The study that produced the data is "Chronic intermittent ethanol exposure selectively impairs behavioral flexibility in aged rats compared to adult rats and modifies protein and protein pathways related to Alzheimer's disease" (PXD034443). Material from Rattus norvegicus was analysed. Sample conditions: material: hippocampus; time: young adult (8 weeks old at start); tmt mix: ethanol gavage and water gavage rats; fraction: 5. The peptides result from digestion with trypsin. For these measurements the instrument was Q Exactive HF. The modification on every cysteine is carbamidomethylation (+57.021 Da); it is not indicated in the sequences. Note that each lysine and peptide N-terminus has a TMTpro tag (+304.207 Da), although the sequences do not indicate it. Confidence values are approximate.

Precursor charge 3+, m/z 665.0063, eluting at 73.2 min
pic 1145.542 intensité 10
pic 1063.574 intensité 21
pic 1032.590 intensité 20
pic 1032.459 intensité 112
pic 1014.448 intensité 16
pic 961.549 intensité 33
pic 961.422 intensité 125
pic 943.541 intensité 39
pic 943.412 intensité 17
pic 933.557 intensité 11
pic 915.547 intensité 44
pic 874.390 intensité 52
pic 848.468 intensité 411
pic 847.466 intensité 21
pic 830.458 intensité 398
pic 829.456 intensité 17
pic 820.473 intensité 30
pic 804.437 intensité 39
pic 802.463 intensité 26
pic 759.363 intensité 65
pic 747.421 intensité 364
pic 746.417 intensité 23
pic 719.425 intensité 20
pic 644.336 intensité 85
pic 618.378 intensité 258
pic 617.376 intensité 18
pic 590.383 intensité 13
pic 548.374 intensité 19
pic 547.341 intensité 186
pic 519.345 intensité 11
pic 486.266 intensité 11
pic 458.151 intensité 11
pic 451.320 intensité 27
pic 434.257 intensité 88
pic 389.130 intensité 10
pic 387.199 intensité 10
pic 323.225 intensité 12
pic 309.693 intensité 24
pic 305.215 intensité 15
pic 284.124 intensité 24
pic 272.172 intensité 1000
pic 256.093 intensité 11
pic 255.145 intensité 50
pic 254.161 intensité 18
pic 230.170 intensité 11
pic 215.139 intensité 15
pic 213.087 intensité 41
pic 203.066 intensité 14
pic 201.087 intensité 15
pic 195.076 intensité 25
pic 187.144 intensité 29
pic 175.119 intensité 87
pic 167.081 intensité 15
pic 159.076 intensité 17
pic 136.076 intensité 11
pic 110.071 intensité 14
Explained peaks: 175.119 [y1] | 272.172 [y2] | 387.199 [y3] | 486.266 [y4] | 644.336 [y6] | 759.363 [y7] | 874.390 [y8] | 961.422 [y9] | 1032.459 [y10] | 1145.542 [y11] | 434.257 [b1] | 547.341 [b2] | 618.378 [b3] | 747.421 [b4] | 848.468 [b5] | 961.549 [b6] | 1032.590 [b7] | 254.161 [y2-H2O] | 255.145 [y2-NH3] | 943.412 [y9-H2O] | 1014.448 [y10-H2O] | 830.458 [b5-H2O] | 943.541 [b6-H2O] | 519.345 [a2] | 590.383 [a3] | 719.425 [a4] | 820.473 [a5] | 933.557 [a6] | 159.076 [AS internal] | 187.144 [TI-CO internal] | 201.087 [AE internal] | 203.066 [SD internal] | 213.087 [DP internal] | 215.139 [TI internal] | 389.130 [ASDD internal] | 305.215 [intact tag]
Peptide: ELAETIASDDGTVDPR
Reliability: very high, 99%
Mods: only the fixed ones
Theoretical neutral mass: 1991.9972 Da
Precursor mass error: -0.1 ppm
Share of listed intensity explained: 90%
Backbone bonds with an ion: 14 of 15
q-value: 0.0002
Measured neutral mass: 1991.997 Da